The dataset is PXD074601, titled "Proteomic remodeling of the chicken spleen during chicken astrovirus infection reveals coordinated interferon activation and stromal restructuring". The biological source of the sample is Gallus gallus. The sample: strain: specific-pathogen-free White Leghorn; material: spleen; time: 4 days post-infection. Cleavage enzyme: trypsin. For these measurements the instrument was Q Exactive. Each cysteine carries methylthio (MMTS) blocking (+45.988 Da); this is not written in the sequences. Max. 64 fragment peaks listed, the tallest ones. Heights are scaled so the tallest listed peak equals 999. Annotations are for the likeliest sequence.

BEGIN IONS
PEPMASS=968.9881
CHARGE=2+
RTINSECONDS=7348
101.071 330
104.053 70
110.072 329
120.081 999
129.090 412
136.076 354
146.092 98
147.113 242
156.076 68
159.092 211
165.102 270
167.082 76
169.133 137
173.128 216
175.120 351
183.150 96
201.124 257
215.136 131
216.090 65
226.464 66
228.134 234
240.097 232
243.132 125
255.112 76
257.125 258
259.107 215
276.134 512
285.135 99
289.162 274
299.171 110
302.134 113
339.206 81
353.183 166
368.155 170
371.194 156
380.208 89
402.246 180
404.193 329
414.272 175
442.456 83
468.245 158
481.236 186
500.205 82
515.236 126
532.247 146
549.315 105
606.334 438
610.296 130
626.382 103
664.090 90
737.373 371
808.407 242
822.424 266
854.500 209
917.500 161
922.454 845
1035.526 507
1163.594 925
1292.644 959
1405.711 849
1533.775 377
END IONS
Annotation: 175.120 -> y1 +R; 289.162 -> y2 +N; 402.246 -> y3 +I; 549.315 -> y4 +F; 606.334 -> y5 +G; 737.373 -> y6 +M; 808.407 -> y7 +A; 922.454 -> y8 +N; 1035.526 -> y9 +L; 1163.594 -> y10 +Q; 1292.644 -> y11 +E; 1405.711 -> y12 +L; 1533.775 -> y13 +Q; 276.134 -> b2 +FQ; 404.193 -> b3 +Q; 532.247 -> b4 +Q; 822.424 -> y14-H2O++; 259.107 -> b2-NH3; 228.134 -> LN internal; 243.132 -> LE internal; 257.125 -> QQ internal; 299.171 -> LNA internal; 353.183 -> QLE-H2O internal; 371.194 -> QLE internal; 101.071 -> Imm-Q; 104.053 -> Imm-M; 120.081 -> Imm-F
Sequences that fit:
1. FQQQLEQLNAMGFINR (confidence 99%)
Elemental formula: C85H133N25O25S | Calculated mass: 1935.9625 Da | Bond coverage: 14 of 15 | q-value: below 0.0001 | Precursor neutral mass: 1935.962 Da